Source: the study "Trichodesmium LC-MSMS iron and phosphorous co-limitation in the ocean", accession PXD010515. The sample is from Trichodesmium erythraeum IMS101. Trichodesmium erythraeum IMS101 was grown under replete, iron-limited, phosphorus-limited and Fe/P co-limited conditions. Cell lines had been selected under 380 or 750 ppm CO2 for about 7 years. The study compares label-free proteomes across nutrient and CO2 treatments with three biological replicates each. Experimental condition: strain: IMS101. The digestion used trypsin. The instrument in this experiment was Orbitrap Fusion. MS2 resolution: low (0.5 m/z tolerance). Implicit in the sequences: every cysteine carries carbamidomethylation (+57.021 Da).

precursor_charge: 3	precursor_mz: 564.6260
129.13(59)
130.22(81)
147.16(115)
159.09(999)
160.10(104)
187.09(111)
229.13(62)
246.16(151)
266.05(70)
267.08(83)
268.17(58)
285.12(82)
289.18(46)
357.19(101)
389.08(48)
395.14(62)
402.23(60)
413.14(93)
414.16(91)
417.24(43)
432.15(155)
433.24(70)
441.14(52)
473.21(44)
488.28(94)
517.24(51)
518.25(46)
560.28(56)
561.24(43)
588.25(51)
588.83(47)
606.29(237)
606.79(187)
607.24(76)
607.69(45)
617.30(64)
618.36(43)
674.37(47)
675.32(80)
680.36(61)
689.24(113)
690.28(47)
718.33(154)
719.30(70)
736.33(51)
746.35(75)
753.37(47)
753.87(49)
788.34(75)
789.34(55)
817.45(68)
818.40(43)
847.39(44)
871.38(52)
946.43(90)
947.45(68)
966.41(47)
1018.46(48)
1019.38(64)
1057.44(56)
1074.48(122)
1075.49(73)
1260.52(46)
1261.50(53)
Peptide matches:
#1 SVFFHQEVTELEVK (prob. 99%)
Modifications: none
Explained intensity: 48%
Bond coverage: 10 of 13
From protein: Cryptochrome DASH (Tery_4538, Q10W56)
Position in protein: 101-114
Taxon: Trichodesmium erythraeum
Measured neutral mass: 1690.856 Da
Fragment annotation:
129.13(59) [y1-H2O]
130.22(81) [?]
147.16(115) [y1]
159.09(999) [a2]
160.10(104) [?]
187.09(111) [b2]
229.13(62) [y2-NH3]
246.16(151) [y2]
266.05(70) [?]
267.08(83) [?]
268.17(58) [?]
285.12(82) [?]
289.18(46) [?]
357.19(101) [y3-H2O]
389.08(48) [?]
395.14(62) [?]
402.23(60) [?]
413.14(93) [?]
414.16(91) [?]
417.24(43) [?]
432.15(155) [?]
433.24(70) [?]
441.14(52) [?]
473.21(44) [?]
488.28(94) [y4]
517.24(51) [?]
518.25(46) [?]
560.28(56) [?]
561.24(43) [?]
588.25(51) [?]
588.83(47) [?]
606.29(237) [y10²⁺]
606.79(187) [?]
607.24(76) [?]
607.69(45) [?]
617.30(64) [y5]
618.36(43) [?]
674.37(47) [?]
675.32(80) [?]
680.36(61) [?]
689.24(113) [?]
690.28(47) [?]
718.33(154) [y6]
719.30(70) [y6+i]
736.33(51) [?]
746.35(75) [b6]
753.37(47) [y12²⁺]
753.87(49) [?]
788.34(75) [?]
789.34(55) [?]
817.45(68) [y7]
818.40(43) [y7+i]
847.39(44) [?]
871.38(52) [?]
946.43(90) [y8]
947.45(68) [y8+i]
966.41(47) [?]
1018.46(48) [?]
1019.38(64) [?]
1057.44(56) [?]
1074.48(122) [y9]
1075.49(73) [?]
1260.52(46) [?]
1261.50(53) [?]